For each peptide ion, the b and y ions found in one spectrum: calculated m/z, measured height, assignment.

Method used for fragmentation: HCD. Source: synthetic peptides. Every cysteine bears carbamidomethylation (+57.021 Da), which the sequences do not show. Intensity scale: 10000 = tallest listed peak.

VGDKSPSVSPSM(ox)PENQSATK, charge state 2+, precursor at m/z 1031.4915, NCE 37
{"mz": 147.113, "i": 955} = y1
{"mz": 157.097, "i": 956} = b2
{"mz": 248.160, "i": 1890} = y2
{"mz": 272.124, "i": 1621} = b3
{"mz": 319.198, "i": 1064} = y3
{"mz": 400.219, "i": 3569} = b4
{"mz": 406.230, "i": 1882} = y4
{"mz": 487.251, "i": 10000} = b5
{"mz": 534.288, "i": 731} = y5
{"mz": 603.277, "i": 603} = y11++
{"mz": 648.331, "i": 2322} = y6
{"mz": 671.336, "i": 640} = b7
{"mz": 770.404, "i": 1565} = b8
{"mz": 788.370, "i": 469} = y15++
{"mz": 874.427, "i": 8462} = y8
{"mz": 1021.462, "i": 472} = y9
{"mz": 1108.494, "i": 775} = y10
{"mz": 1188.557, "i": 563} = b12
{"mz": 1205.547, "i": 1874} = y11
{"mz": 1292.579, "i": 1688} = y12
{"mz": 1414.652, "i": 743} = b14
{"mz": 1575.732, "i": 1155} = y15

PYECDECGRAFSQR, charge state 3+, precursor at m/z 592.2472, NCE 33
{"mz": 175.119, "i": 1046} = y1
{"mz": 261.123, "i": 2089} = b2
{"mz": 390.166, "i": 761} = b3
{"mz": 390.210, "i": 180} = y3
{"mz": 411.222, "i": 179} = y7++
{"mz": 491.238, "i": 1099} = y8++
{"mz": 537.278, "i": 362} = y4
{"mz": 550.197, "i": 128} = b4
{"mz": 555.759, "i": 3562} = y9++
{"mz": 608.315, "i": 623} = y5
{"mz": 613.273, "i": 1361} = y10++
{"mz": 665.224, "i": 149} = b5
{"mz": 693.288, "i": 3875} = y11++
{"mz": 757.809, "i": 9487} = y12++
{"mz": 839.341, "i": 10000} = y13++

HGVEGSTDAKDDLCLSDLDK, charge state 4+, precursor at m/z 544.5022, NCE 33
{"mz": 147.113, "i": 3376} = y1
{"mz": 195.088, "i": 1527} = b2
{"mz": 212.103, "i": 798} = b4++
{"mz": 262.140, "i": 3594} = y2
{"mz": 294.156, "i": 2021} = b3
{"mz": 328.158, "i": 219} = b10+++
{"mz": 375.224, "i": 3494} = y3
{"mz": 423.199, "i": 1860} = b4
{"mz": 425.702, "i": 235} = y7++
{"mz": 480.220, "i": 1996} = b5
{"mz": 490.251, "i": 2412} = y4
{"mz": 549.247, "i": 2676} = b11++
{"mz": 567.252, "i": 1300} = b6
{"mz": 577.283, "i": 10000} = y5
{"mz": 606.760, "i": 6597} = b12++
{"mz": 661.319, "i": 767} = y11++
{"mz": 663.302, "i": 1177} = b13++
{"mz": 668.300, "i": 806} = b7
{"mz": 690.367, "i": 6309} = y6
{"mz": 754.351, "i": 779} = y13++
{"mz": 783.327, "i": 1984} = b8
{"mz": 850.398, "i": 2422} = y7
{"mz": 854.364, "i": 2605} = b9
{"mz": 1193.535, "i": 273} = y10